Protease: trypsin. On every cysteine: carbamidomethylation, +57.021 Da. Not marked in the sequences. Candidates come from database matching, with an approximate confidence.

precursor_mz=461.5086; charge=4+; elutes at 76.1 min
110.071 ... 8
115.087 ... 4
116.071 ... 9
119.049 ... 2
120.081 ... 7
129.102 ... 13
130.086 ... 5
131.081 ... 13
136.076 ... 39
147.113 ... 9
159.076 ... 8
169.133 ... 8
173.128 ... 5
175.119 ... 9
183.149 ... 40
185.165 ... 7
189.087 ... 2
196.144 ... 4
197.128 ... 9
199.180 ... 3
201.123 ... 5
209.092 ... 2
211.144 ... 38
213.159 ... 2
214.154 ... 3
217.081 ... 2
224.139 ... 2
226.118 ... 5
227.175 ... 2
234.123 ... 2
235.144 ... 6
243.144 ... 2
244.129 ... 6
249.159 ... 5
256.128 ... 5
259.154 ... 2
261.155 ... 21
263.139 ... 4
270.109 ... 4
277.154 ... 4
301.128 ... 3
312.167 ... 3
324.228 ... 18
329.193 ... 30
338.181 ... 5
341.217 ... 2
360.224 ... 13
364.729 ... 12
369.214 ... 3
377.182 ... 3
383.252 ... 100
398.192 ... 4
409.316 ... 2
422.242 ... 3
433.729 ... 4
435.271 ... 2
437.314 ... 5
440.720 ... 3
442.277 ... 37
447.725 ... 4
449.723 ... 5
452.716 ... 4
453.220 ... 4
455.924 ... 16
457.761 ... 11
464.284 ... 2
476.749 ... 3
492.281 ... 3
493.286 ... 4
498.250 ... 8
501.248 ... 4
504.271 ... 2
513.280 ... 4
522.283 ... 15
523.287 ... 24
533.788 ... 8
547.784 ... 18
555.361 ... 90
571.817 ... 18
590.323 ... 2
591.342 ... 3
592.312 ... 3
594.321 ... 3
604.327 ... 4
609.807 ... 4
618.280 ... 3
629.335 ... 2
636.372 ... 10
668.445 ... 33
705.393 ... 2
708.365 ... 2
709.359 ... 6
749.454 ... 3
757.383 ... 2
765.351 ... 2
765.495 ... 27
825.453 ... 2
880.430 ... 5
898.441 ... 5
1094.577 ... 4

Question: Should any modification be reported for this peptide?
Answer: No, there is none to report.

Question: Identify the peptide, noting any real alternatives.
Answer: VTHYKPGDPVILYVNK
Confidence in the match: high, 99%
Other candidates: none

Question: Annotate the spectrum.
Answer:
136.08 immonium Y
523.29 y4
261.16 y2
547.78 b10^2
129.10 y1-18
131.08 y2^2
360.22 y3
636.37 y5
147.11 y1
110.07 immonium H
498.25 b9^2
709.36 b6-17
244.13 y2-17
130.09 y1-17
173.13 a2
880.43 b8-18
338.18 b3
201.12 b2
449.72 b8^2
898.44 b8
270.11 int. PGD
604.33 b11^2
501.25 b4
377.18 int. YVN
440.72 b8-18^2
749.45 y6
243.14 y2-18
629.34 b5

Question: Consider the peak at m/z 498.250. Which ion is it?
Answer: You are looking at b9^2 at m/z 498.250, which corresponds to the first 9 residues (VTHYKPGDP), charge 2+.

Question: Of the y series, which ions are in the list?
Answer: y1, y2, y3, y4, y5 and y6.

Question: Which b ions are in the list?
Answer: b2, b3, b4, b5, b8, b9, b10 and b11.

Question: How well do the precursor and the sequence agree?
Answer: m/z (calc) = 461.5083; error = +0.7 ppm.